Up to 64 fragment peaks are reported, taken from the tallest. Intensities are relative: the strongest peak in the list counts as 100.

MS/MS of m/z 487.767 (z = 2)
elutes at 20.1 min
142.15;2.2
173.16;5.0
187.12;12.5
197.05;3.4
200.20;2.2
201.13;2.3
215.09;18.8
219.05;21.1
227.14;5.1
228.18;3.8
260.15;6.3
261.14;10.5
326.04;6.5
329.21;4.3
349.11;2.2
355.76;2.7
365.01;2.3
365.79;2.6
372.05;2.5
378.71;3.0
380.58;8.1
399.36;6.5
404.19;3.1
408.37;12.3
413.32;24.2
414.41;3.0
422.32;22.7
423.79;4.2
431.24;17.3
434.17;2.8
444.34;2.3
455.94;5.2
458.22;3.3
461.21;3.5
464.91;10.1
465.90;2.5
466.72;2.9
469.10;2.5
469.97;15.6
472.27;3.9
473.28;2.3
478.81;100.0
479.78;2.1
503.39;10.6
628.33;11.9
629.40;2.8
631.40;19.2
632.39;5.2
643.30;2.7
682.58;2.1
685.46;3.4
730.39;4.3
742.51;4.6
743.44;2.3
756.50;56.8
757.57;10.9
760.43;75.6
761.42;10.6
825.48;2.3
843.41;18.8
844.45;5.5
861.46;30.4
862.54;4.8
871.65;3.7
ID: ITEQRGASI, probability 99%
PTMs: none
Elemental formula: C40H71N13O15
Theoretical neutral mass: 973.5193 Da
Backbone bonds with an ion: 8 of 8
From protein: Lichenan-specific phosphotransferase enzyme IIA component (licA, P46319)
Taxon: Bacillus subtilis
Order not shown by the fragments: none
Peak annotations: prec-H2O++ (478.81); y7 (760.43); b7 (756.50); y8 (861.46); b8++ or y8-H2O++ (422.32); y2 (219.05); y6 (631.40); b2 (215.09); b8 (843.41); y8++ (431.24); a2 (187.12); b5 (628.33); b7 iso1 (757.57); y5 (503.39); y7 iso1 (761.42); y7++ (380.58); y6 iso1 (632.39); y8 iso1 (862.54); y4-H2O (329.21); b4 (472.27); b2-H2O (197.05); b6 (685.46); b5 iso1 (629.40); y2-H2O (201.13); b8-H2O (825.48)

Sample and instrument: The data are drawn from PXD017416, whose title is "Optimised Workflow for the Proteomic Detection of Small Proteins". The sample originates from Bacillus subtilis subsp. subtilis str. 168. Sample conditions: strain: 168 trp+; material: cells; extract: Lys-C digest; method: LTQ Orbitrap Elite, CID. Fragmentation technique: CID. Fragment masses are of low resolution, good to about 0.5 m/z.